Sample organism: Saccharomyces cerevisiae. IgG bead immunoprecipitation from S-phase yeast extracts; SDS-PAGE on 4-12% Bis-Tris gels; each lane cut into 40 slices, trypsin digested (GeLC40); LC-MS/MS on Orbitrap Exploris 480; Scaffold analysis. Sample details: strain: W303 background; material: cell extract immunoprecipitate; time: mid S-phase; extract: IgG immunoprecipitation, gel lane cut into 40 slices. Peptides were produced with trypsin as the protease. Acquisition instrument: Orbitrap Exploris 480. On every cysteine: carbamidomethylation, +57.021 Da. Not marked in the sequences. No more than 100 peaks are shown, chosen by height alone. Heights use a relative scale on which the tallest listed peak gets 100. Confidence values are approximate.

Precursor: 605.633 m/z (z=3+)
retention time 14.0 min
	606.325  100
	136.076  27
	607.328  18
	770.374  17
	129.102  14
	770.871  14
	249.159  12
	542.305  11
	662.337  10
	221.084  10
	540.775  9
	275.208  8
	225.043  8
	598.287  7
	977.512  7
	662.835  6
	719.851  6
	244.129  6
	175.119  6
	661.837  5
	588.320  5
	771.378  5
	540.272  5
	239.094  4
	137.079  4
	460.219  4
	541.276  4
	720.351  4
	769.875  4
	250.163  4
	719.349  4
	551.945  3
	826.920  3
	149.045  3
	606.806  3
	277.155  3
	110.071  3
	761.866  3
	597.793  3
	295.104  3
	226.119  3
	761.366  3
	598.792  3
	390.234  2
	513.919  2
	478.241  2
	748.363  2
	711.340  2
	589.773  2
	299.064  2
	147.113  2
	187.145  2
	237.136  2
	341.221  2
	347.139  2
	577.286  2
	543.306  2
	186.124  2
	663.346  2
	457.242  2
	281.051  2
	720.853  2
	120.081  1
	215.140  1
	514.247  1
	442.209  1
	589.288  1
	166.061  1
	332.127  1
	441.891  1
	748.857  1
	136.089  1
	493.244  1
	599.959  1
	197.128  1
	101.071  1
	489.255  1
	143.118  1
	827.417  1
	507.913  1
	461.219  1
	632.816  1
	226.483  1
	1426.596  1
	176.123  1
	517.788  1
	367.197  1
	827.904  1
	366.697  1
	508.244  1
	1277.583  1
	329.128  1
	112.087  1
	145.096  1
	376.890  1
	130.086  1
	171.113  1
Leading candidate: YLTDKDAFETHYRR
Probability correct: 99%
PTMs: none
Calculated monoisotopic mass: 1813.8747 Da
Cleavages seen: 7 of 13
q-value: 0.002
Precursor neutral mass: 1813.877 Da
Order not shown by the fragments: Y1-L2, A7-E9, T10-R13
Identified fragments: 110.07 (immonium H) | 112.09 (immonium R-NH3) | 120.08 (immonium F) | 136.08 (immonium Y) | 137.08 (immonium Y+i) | 175.12 (y1) | 176.12 (y1+i) | 249.16 (a2) | 250.16 (a2+i) | 277.16 (b2) | 366.70 (y5²⁺) | 540.27 (y8²⁺) | 597.79 (y9²⁺) | 599.96 (p-NH3³⁺) | 661.84 (y10²⁺) | 719.35 (y11²⁺) | 761.37 (y12-NH3²⁺) | 761.87 (y12-NH3²⁺+i) | 769.88 (y12²⁺)